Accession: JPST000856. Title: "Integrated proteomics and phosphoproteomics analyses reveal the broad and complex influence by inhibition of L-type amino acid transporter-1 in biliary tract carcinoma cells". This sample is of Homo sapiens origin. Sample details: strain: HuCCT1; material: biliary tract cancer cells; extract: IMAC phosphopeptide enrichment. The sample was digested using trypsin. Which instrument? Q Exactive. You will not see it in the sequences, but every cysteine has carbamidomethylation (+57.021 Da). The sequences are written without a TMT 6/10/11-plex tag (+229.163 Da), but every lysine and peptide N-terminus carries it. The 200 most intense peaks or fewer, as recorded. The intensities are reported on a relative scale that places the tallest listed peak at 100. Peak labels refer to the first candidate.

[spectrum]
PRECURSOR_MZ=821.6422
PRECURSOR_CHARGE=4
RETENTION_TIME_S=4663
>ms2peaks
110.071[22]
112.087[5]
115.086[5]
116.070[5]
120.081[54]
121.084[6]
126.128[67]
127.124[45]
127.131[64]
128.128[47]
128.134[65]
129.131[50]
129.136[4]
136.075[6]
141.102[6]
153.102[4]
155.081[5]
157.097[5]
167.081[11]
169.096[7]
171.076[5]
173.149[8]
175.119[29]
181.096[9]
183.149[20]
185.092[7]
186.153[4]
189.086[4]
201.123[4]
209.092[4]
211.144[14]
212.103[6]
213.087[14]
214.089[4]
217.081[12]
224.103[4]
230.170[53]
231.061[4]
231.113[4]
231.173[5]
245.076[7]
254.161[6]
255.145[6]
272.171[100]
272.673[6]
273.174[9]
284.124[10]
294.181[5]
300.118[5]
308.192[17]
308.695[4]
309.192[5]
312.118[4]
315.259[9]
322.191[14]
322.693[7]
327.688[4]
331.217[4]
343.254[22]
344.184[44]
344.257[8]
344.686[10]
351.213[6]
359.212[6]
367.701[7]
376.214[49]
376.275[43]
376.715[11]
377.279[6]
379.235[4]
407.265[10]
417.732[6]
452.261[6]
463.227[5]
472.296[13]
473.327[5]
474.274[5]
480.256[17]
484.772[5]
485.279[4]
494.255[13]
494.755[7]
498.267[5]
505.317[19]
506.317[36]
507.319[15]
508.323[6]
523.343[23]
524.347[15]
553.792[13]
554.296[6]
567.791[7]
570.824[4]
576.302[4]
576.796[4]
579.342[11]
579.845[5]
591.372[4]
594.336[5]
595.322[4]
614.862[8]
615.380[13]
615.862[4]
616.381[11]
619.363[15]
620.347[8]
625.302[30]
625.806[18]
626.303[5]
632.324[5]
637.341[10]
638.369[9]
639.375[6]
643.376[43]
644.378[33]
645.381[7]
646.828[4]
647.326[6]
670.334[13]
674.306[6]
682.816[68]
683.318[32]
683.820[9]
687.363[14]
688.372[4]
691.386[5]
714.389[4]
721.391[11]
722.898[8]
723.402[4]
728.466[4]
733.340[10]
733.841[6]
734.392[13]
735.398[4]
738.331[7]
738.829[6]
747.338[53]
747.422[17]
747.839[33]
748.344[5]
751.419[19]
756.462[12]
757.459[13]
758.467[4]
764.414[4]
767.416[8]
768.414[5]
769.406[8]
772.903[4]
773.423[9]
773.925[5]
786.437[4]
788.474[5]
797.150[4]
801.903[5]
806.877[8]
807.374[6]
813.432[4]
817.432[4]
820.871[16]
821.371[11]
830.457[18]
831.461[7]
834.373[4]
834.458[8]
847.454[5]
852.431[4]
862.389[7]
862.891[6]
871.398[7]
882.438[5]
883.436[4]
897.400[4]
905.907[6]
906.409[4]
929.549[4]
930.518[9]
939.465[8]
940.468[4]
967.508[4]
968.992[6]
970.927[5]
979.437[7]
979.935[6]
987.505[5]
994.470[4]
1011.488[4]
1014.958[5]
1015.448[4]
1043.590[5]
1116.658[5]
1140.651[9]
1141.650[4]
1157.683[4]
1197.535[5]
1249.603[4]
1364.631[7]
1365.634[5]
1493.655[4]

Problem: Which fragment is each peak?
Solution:
y1 +R: 175.119
y2 +P: 272.171
y5(2+) +PRE: 327.688
y6 +P: 751.419
y6(2+): 376.214
b4: 687.363
b4(2+): 344.184
b5 +V: 786.437
b7 +SN: 987.505
b7(2+): 494.255
b8(2+) +F: 567.791
b9 +D: 1249.603
b9(2+): 625.302
b10 +D: 1364.631
b10(2+): 682.816
b11 +E: 1493.655
b11(2+): 747.338
b13(2+) +FT: 871.398
b15(2+) +SE: 979.437
b16(2+) +A: 1014.958
y2-18: 254.161
y2-17: 255.145
y5-17: 637.341
y6-17: 734.392
y6-17(2+): 367.701
y7-98: 834.458
y7-98(2+): 417.732
y8-98(2+): 474.274
y10-98: 1157.683
y10-98(2+): 579.342
y11-98(2+): 614.862
y13-98(2+): 722.898
y14-98(2+): 773.423
y17-98(2+): 968.992
y20-17(2+): 1197.535
b4-17: 670.334
b5-17: 769.406
b10-17(2+): 674.306
b11-18(2+): 738.331
b13-18(2+): 862.389
b14-18(2+): 905.907
b15-17(2+): 970.927
parent-98(4+): 797.150
int(AP-28): 141.102
int(AP): 169.096
int(TS-18): 171.076
int(PI-28): 183.149
int(TS): 189.086
int(PI): 211.144
int(SE): 217.081
int(DD): 231.061
int(ED): 245.076
int(PPR): 351.213
int(PPRE): 480.256
Imm-R-17: 112.087
Imm-F: 120.081
whole tag: 230.170
reporter: 126.128
reporter: 127.124
reporter: 127.131
reporter: 128.128
reporter: 128.134
reporter: 129.131
reporter: 129.136
Imm-F 13C: 121.084
whole tag 13C: 231.173
y2 13C: 273.174
b4(2+) 13C: 344.686
y6(2+) 13C: 376.715
b7(2+) 13C: 494.755
y10-98(2+) 13C: 579.845
b9(2+) 13C: 625.806
b9(2+) 13C2: 626.303
b10(2+) 13C: 683.318
b10(2+) 13C2: 683.820
b4 13C: 688.372
y13-98(2+) 13C: 723.402
y6-17 13C: 735.398
b11-18(2+) 13C: 738.829
b11(2+) 13C: 747.839
b11(2+) 13C2: 748.344
y14-98(2+) 13C: 773.925
b13-18(2+) 13C: 862.891
b14-18(2+) 13C: 906.409
b15(2+) 13C: 979.935
b10 13C: 1365.634

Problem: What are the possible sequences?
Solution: GREDVSNFDDEFTSEAPILT[Phospho]PPREPR
Confidence: confident

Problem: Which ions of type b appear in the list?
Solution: b4, b5, b7, b8, b9, b10, b11, b13, b15 and b16.

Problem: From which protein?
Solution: Serine/threonine-protein kinase N2 (PKN2, Q16513), residues 939 to 964.